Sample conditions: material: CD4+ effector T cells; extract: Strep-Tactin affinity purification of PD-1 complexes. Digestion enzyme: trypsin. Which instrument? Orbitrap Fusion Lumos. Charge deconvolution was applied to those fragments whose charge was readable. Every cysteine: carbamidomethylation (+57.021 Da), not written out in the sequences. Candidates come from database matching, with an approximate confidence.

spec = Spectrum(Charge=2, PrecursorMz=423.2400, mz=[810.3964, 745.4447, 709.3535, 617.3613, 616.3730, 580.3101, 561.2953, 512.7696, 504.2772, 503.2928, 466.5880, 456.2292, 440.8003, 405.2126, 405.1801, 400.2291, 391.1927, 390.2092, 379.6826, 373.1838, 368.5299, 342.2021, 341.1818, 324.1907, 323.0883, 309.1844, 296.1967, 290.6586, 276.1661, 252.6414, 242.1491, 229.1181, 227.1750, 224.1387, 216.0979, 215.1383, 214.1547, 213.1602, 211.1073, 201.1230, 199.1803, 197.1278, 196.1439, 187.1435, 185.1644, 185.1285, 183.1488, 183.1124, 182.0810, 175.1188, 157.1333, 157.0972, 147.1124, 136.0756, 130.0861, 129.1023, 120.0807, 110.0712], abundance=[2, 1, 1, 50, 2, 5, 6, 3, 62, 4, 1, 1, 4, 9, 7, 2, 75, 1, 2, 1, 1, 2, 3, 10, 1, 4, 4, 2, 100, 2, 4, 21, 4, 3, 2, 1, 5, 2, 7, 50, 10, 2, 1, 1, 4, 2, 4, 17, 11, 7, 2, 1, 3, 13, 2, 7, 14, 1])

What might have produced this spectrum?
EVIIN(deam)TR
Confidence: secure

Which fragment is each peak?
* 175.12 = y1
* 185.16 = int VI-28
* 199.18 = int II-28
* 201.12 = a2
* 211.11 = b2-18
* 213.16 = int VI
* 227.18 = int II
* 229.12 = b2
* 252.64 = y4(2+)
* 276.17 = y2
* 309.18 = y5(2+)
* 324.19 = b3-18
* 342.20 = b3
* 373.18 = y3-18
* 391.19 = y3
* 504.28 = y4
* 617.36 = y5

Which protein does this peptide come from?
Propionyl-CoA carboxylase alpha chain, mitochondrial (Pcca, Q91ZA3), residues 483 to 489.

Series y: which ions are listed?
y1, y2, y3, y4 and y5.